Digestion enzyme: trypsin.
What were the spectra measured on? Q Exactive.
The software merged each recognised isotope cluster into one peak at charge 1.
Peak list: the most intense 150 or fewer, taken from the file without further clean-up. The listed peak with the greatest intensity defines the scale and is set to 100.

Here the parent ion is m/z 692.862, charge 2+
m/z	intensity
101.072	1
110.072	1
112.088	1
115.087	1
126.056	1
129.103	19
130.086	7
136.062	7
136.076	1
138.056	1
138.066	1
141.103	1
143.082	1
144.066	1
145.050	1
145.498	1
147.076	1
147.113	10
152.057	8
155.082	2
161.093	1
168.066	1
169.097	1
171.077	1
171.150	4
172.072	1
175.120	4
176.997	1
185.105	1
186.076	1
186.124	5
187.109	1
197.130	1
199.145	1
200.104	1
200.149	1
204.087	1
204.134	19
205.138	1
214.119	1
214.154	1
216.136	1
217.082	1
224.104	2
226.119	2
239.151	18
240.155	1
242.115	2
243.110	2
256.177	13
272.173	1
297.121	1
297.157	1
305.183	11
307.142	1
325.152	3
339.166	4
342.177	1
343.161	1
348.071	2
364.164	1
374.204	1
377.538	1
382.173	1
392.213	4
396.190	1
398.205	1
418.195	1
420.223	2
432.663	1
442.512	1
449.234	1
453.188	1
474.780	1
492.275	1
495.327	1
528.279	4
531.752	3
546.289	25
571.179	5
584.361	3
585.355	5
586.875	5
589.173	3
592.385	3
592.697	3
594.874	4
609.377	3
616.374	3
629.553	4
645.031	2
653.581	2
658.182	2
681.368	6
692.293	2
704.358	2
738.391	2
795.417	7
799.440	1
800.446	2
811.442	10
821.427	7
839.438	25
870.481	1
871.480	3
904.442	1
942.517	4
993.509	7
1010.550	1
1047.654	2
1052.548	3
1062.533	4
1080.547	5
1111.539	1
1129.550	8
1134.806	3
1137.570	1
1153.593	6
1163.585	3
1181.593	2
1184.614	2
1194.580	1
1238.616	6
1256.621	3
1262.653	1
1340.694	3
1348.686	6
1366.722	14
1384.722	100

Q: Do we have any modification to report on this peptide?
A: No, none to report.

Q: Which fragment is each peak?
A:
147.113 y1
204.134 y2
305.183 y3
392.213 y4
449.234 y5
546.289 y6
704.358 y8
904.442 y10
1129.550 y12
256.177 b2
681.368 b6
738.391 b7
839.438 b8
420.223 b8++
993.509 b10
1080.547 b11
1181.593 b12
1238.616 b13
129.103 y1-H2O
130.086 y1-NH3
186.124 y2-H2O
187.109 y2-NH3
374.204 y4-H2O
528.279 y6-H2O
1111.539 y12-H2O
239.151 b2-NH3
821.427 b8-H2O
1062.533 b11-H2O
1163.585 b12-H2O
811.442 a8
1052.548 a11
1153.593 a12
1384.722 precursor
224.104 internal PGS-H2O
242.115 internal PGS
297.157 internal PQA
343.161 internal TPGS
101.072 immonium Q
112.088 immonium R-NH3
205.138 y2 iso1
240.155 b2-NH3 iso1

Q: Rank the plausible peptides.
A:
1) VRPQAEGTPGSTGK, very strong, 99%

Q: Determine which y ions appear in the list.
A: y1, y2, y3, y4, y5, y6, y8, y10 and y12.